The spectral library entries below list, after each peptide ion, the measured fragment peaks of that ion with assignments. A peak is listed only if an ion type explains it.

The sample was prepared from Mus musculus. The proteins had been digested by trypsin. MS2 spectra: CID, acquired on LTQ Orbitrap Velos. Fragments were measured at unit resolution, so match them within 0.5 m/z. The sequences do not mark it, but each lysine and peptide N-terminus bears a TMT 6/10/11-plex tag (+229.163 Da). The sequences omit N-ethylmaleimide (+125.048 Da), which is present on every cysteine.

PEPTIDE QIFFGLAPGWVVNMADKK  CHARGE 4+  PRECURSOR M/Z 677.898
376.3,12 <y1+>
468.4,21 <b6++>
504.0,25 <b7++>
568.6,80 <y11+++>
618.3,4 <b3+>
632.5,13 <y7++>
775.3,13 <y9++>
822.5,15 <b5+>
823.5,6 <b5+ isotope>
852.2,100 <y11++>
935.5,4 <b6+>
936.5,3 <b6+ isotope>
1006.6,21 <b7+>
1007.5,16 <b7+ isotope>
Certainty: 0.99

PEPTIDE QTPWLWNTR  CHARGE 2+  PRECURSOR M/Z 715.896
330.3,12 <a1+>
358.2,39 <b1+>
431.3,10 <a2+>
459.2,35 <b2+>
559.3,7 <y4-NH3+>
576.3,12 <y4+>
689.4,7 <y5+>
707.2,81 <prec-H2O++>
742.4,16 <b4+>
855.4,54 <b5+>
972.4,100 <y7+>
973.4,20 <y7+ isotope>
1013.5,5 <a6+>
1041.5,30 <b6+>
1073.4,67 <y8+>
1074.4,9 <y8+ isotope>
1155.5,15 <b7+>
1256.5,11 <b8+>
Certainty: 0.99

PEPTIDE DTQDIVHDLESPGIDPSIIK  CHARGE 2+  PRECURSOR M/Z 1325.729
376.3,4 <y1+>
489.3,5 <y2+>
689.4,20 <y4+>
786.5,100 <y5+>
787.5,19 <y5+ isotope>
802.4,13 <b5+>
901.5,20 <y6+ or b6+>
1038.5,7 <b7+>
1071.6,3 <y8+>
1153.5,40 <b8+>
1154.4,9 <b8+ isotope>
1168.6,28 <y9+>
1169.7,7 <y9+ isotope>
1248.6,3 <b9-H2O+>
1255.7,19 <y10+>
1256.6,4 <y10+ isotope>
1266.6,6 <b9+>
1267.5,5 <b9+ isotope>
1384.7,4 <y11+>
1395.6,20 <b10+>
1396.6,6 <b10+ isotope>
1464.6,15 <b11-H2O+>
1482.7,14 <b11+>
1483.8,3 <b11+ isotope>
1497.7,20 <y12+>
1498.8,6 <y12+ isotope>
1612.8,5 <y13+>
1636.8,3 <b13+>
1749.8,24 <b14+ or y14+>
1848.8,6 <y15+>
1864.7,94 <b15+>
1865.7,28 <b15+ isotope>
Certainty: 0.99